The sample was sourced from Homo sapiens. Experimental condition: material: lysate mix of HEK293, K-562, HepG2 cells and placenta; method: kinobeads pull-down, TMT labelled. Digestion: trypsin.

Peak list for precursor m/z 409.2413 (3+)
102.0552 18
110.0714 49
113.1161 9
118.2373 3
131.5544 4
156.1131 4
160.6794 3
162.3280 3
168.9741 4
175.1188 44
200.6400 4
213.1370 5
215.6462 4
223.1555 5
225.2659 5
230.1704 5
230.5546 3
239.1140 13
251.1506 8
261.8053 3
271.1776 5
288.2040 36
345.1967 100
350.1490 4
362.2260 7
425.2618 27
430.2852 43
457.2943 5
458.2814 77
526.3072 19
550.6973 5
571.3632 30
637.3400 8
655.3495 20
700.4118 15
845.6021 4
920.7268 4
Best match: [TMT6plex]-DILETHLR, 0.99
PTMs: a TMT 6/10/11-plex tag on the N-terminus
Monoisotopic mass: 1224.7029 Da
Explained intensity: 87%
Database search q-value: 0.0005
Protein match: DNA-dependent protein kinase catalytic subunit (PRKDC, P78527)
Location: 1413-1420
Protein's organism: Homo sapiens
Neutral mass: 1224.702 Da
Residues the ladder does not order: none
Annotated peaks:
* 175.12 = y1
* 288.20 = y2
* 425.26 = y3
* 213.14 = y3^2
* 526.31 = y4
* 655.35 = y5
* 345.20 = b1
* 458.28 = b2
* 571.36 = b3
* 700.41 = b4
* 271.18 = y2-17
* 637.34 = y5-18
* 430.29 = a2
* 223.16 = HL-28 internal
* 239.11 = TH internal
* 251.15 = HL internal
* 102.06 = immonium E
* 110.07 = immonium H
* 230.17 = tag ion